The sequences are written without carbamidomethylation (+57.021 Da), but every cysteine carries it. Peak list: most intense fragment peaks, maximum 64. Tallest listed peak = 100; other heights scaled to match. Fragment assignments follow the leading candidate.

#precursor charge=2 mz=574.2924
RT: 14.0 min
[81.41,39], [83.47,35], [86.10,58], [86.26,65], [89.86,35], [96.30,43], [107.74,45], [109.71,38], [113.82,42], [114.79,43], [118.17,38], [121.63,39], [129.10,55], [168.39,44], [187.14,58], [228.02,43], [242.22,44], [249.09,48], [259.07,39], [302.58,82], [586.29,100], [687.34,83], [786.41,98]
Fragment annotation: immonium L/I at 86.10, a2 at 187.14, y5 at 586.29, y6 at 687.34, y7 at 786.41
Peptide call: ITM[Oxidation]VTPQGER
Chance of being right: 0.90
Chemical formula: C47H82N14O17S | Calculated monoisotopic mass: 1146.5703 Da | Mass error: -0.1 ppm | Bonds covered: 3 of 9 | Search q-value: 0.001 | Protein match: 1,4-alpha-glucan-branching enzyme (ASPBRDRAFT_165825, A0A1L9UZT2) | Residues: 132-141 | Observed mass: 1146.570 Da | Order not shown by the fragments: I1-M3, P6-R10

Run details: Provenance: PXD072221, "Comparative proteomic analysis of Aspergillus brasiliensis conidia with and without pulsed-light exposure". Biological source: Aspergillus brasiliensis CBS 101740. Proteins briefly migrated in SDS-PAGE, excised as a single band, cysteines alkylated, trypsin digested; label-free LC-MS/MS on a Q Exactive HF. The sample: strain: CBS 101740; material: conidia; treatment: untreated control; dose: 0 J/cm2. The digestion used trypsin. Measured on Q Exactive HF.